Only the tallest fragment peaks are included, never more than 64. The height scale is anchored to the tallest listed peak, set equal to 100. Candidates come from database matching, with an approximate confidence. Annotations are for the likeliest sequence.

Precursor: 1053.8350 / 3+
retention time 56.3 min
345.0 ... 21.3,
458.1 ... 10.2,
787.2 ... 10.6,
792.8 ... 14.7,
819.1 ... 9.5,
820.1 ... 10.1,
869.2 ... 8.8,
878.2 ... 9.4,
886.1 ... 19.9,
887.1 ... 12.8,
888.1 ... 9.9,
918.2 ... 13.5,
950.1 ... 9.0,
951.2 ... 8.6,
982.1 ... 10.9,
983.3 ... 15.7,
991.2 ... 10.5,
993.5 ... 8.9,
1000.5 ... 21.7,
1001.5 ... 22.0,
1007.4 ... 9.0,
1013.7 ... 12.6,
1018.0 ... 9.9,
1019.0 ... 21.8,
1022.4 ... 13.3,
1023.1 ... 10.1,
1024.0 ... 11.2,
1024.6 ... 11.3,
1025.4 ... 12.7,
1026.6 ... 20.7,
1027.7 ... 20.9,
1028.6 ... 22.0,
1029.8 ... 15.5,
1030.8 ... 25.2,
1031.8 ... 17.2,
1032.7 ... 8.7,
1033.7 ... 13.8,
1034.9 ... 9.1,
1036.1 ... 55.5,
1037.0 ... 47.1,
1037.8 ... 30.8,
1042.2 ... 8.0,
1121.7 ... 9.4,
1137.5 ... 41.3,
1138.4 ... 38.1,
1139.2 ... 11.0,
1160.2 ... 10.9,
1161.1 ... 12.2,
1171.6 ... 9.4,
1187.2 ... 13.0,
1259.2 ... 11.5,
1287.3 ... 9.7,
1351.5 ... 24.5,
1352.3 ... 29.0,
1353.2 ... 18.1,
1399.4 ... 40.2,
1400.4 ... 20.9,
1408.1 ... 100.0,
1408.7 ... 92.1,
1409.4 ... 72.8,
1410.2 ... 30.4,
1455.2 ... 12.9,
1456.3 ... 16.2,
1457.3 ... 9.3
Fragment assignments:
| m/z | ion |
|---|---|
| 345.0 | y3 |
| 458.1 | y4 |
| 918.2 | y8 |
| 1137.5 | y22++ |
| 1187.2 | y23++ |
| 1287.3 | y25++ |
| 787.2 | b7 |
| 1000.5 | b20++ |
| 1121.7 | b22++ |
| 1259.2 | b24++ |
| 1351.5 | b26++ |
| 1408.1 | b27++ |
| 1399.4 | b27-H2O++ |
Rank 1: VVEQMEAVGTESGSTAKPVVIEDC(+57.02)GQLPDN (prob. 99%)
PTMs: carbamidomethylation on C24 | Chemical formula: C131H215N35O51S2 | Calculated mass: 3158.4748 Da | Mass error: +2.7 ppm | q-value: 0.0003

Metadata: Proteins were cut into peptides with trypsin. Fragmentation: CID. MS2 resolution: low (0.5 m/z tolerance).